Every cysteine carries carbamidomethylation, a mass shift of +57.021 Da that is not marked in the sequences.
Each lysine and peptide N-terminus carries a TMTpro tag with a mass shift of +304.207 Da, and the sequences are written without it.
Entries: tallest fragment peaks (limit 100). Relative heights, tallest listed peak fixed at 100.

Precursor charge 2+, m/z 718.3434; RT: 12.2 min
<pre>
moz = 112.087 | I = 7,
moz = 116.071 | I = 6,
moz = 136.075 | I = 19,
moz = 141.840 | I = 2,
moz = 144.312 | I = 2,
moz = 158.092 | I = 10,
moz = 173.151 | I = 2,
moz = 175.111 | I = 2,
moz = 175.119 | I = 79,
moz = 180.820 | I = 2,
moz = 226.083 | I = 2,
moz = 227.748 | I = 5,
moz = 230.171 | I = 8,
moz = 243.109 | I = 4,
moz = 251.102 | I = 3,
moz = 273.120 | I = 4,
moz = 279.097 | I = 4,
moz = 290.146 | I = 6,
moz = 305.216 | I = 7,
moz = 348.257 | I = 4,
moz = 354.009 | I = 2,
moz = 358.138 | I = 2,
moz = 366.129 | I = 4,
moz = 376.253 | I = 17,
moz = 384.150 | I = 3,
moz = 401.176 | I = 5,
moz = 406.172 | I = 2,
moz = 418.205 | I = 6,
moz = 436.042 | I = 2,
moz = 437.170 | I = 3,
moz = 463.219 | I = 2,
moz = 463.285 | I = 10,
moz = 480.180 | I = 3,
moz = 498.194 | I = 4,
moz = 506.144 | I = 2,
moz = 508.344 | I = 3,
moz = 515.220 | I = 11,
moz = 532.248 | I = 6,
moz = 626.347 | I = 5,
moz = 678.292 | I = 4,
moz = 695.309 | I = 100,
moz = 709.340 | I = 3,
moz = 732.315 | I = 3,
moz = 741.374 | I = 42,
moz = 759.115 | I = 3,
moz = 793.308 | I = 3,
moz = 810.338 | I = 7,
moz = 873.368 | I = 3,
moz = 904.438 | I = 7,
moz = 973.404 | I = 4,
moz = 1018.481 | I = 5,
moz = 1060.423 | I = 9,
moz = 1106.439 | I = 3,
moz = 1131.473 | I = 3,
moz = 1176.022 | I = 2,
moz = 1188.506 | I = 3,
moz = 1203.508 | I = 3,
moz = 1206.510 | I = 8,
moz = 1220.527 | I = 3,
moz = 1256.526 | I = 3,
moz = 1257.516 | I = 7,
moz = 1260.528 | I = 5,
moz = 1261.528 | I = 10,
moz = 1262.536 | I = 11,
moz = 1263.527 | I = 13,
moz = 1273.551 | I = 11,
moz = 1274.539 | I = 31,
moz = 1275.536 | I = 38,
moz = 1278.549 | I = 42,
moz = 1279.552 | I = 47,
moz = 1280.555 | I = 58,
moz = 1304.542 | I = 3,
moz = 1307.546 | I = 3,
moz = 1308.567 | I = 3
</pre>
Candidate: ASYDYNQDR, 99%
Calculated monoisotopic mass: 1434.6700 Da | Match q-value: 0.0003 | Source protein: Msx2-interacting protein (SPEN, Q96T58) | Residues: 622-630 | Species: Homo sapiens
Identified fragments: 112.087 [Imm-R-17], 136.075 [Imm-Y], 158.092 [y1-17], 175.119 [y1], 243.109 [int NQ], 251.102 [int SY], 273.120 [y2-17], 279.097 [int YD], 290.146 [y2], 305.216 [intact tag], 348.257 [a1], 358.138 [int NQD], 366.129 [int SYD], 376.253 [b1], 401.176 [y3-17], 406.172 [int YNQ], 418.205 [y3], 463.285 [b2], 515.220 [y4-17], 532.248 [y4], 626.347 [b3], 695.309 [y5], 709.340 [parent-18^2], 741.374 [b4], 793.308 [y6-17], 810.338 [y6], 904.438 [b5], 973.404 [y7], 1018.481 [b6]

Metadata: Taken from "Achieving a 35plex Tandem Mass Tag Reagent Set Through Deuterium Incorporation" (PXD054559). Material from Homo sapiens was analysed. Experimental condition: material: cells. Protease used: trypsin. The method of fragmentation was HCD.